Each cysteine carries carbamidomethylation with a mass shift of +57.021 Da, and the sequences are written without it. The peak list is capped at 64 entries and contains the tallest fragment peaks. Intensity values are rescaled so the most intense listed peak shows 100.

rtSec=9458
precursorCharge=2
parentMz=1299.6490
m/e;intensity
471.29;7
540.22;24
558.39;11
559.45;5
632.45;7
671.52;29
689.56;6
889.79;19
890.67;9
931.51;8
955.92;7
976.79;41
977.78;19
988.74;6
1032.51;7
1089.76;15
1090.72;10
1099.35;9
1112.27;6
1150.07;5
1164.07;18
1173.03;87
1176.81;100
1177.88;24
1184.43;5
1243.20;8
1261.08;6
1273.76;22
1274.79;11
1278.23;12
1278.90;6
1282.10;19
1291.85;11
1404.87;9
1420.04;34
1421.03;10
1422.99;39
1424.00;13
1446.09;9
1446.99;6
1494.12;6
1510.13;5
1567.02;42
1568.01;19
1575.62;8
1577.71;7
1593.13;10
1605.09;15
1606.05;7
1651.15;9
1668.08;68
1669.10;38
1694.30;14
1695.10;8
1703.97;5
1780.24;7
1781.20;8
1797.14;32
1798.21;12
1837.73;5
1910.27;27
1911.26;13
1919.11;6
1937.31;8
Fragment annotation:
y5	632.45
y7	889.79
y8	976.79
y9	1089.76
y10	1176.81
y11	1291.85
y12	1420.04
y13	1567.02
y14	1668.08
y15	1797.14
y16	1910.27
y16++	955.92
y19++	1099.35
y20++	1173.03
b6	689.56
b12	1422.99
b13	1510.13
y11-H2O	1273.76
y15-NH3	1780.24
y20-H2O++	1164.07
b5-H2O	558.39
b6-H2O	671.52
b12-H2O	1404.87
b14-H2O	1605.09
y7 isotope	890.67
y8 isotope	977.78
y9 isotope	1090.72
y10 isotope	1177.88
y12 isotope	1421.03
b12 isotope	1424.00
y13 isotope	1568.01
y14 isotope	1669.10
y15-NH3 isotope	1781.20
y15 isotope	1798.21
y16 isotope	1911.26
Match: (+26)-IDFSSILETFKDSLSQEQEVTR, probability 0.70

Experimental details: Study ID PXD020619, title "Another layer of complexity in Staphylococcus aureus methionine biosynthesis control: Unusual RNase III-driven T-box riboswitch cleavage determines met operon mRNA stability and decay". Sampled organism(s): Staphylococcus aureus subsp. aureus str. Newman. Recorded for this sample: strain: Newman; material: cells; medium: chemically defined medium without methionine; treatment: methionine addition after methionine deprivation; dose: 10 mM methionine; time: 60 min after methionine addition; method: Orbitrap Elite, label-free. Protease for the digest: trypsin. Frag. method: CID. Fragment masses are of low resolution, good to about 0.5 m/z.